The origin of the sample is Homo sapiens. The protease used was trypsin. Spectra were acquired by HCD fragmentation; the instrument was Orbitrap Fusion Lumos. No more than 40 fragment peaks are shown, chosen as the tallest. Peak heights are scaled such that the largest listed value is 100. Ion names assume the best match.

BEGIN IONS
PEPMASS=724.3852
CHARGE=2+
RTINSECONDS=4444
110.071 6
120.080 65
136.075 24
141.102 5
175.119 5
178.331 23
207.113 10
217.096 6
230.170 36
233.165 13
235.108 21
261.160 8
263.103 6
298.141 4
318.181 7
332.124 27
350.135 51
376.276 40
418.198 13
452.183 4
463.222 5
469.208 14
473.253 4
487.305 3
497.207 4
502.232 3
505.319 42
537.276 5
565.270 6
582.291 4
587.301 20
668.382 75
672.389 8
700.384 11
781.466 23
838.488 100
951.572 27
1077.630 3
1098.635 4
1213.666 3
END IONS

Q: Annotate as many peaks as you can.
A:
mz,ion
376.28,y1+
505.32,y2+
668.38,y3+
781.47,y4+
838.49,y5+
951.57,y6+
1098.64,y7+
1213.67,y8+
235.11,b2+
350.14,b3+
497.21,b4+
487.31,y2-H2O+
217.10,b2-H2O+
332.12,b3-H2O+
207.11,a2+
469.21,a4+
233.17,int(FL-CO)
261.16,int(FL)
263.10,int(DF)
318.18,int(FLG)
463.22,int(SDFL)
120.08,immonium F
136.08,immonium Y
230.17,tag ion

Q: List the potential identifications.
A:
* FSDFLGLYEK(+229.16)	0.99

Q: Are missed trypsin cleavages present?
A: No missed cleavages.

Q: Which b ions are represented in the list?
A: b2, b3 and b4.

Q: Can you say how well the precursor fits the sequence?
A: Against the calculated m/z of 724.3872, the error is -2.7 ppm.